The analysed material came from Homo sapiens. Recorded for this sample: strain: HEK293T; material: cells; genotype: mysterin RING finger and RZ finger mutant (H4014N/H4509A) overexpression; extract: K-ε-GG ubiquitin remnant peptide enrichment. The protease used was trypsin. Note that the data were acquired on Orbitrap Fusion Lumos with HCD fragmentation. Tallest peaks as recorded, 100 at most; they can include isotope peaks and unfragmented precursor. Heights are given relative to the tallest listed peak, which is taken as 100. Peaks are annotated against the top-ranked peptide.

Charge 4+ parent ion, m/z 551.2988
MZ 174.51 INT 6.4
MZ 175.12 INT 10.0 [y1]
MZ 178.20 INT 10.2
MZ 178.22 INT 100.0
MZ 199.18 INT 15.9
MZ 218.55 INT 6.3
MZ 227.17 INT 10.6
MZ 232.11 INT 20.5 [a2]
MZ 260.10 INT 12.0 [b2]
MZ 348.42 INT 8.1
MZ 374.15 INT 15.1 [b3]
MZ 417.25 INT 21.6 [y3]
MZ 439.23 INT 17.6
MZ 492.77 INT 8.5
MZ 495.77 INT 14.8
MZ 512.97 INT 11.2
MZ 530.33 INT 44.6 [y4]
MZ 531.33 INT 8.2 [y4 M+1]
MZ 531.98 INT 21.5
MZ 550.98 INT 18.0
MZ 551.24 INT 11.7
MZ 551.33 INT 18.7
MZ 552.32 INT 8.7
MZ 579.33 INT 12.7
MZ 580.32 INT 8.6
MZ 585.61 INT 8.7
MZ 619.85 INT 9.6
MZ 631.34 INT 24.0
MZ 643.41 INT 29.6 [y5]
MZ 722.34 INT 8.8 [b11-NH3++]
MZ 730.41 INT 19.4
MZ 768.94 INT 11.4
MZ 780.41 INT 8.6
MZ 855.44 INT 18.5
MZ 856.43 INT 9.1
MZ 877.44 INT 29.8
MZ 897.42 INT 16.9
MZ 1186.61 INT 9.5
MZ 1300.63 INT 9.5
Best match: C[Carbamidomethyl]VNPETK[GG]RPYTVILIER, probability 90%
Mods: carbamidomethylation on C1 and a diglycine remnant of ubiquitin on K7 | Molecular formula: C96H160N28O29S | Theoretical neutral mass: 2201.1627 Da | Share of listed intensity explained: 26% | Cleavages seen: 6 of 16 | Precursor neutral mass: 2201.166 Da